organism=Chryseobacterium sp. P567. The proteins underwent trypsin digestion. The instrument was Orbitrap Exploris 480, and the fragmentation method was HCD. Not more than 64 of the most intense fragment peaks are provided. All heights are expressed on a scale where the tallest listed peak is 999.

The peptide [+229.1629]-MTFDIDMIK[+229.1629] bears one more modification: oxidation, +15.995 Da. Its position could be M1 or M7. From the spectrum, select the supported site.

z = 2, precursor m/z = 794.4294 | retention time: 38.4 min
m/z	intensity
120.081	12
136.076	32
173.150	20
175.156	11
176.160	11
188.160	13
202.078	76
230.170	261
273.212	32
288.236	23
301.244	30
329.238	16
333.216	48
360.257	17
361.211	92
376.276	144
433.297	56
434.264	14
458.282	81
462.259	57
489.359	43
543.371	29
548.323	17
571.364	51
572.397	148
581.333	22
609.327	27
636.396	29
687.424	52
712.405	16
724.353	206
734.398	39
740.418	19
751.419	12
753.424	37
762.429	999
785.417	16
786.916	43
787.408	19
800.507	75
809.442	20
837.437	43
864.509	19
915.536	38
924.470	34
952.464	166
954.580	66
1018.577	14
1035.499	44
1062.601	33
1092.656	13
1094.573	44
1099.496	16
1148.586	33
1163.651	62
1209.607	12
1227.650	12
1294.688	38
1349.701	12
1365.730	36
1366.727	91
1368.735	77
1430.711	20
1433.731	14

M7 carries the modification: [+229.1629]-MTFDIDM[+15.9949]IK[+229.1629]. A modification at M7 accounts for b1 at 361.211, b4 at 724.353 and b6 at 952.464, whereas one at M1 does not.

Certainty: very high
Fragment assignments: 762.429 parent-CH4SO^2, 230.170 intact tag, 724.353 b4, 952.464 b6, 572.397 y3-CH4SO, 376.276 y1, 361.211 b1, 800.507 y5-CH4SO, 1163.651 y8-CH4SO, 462.259 b2, 687.424 y4-CH4SO, 333.216 a1, 1035.499 b7-CH4SO, 837.437 b5, 489.359 y2, 734.398 y4-NH3, 915.536 y6-CH4SO, 924.470 a6, 1148.586 b8-CH4SO, 1062.601 y7-CH4SO, 636.396 y3, 609.327 b3, 581.333 a3, 809.442 a5, 864.509 y5, 785.417 parent-H2O^2, 1099.496 b7, 434.264 a2, 751.419 y4, 1227.650 y8, 120.081 Imm-F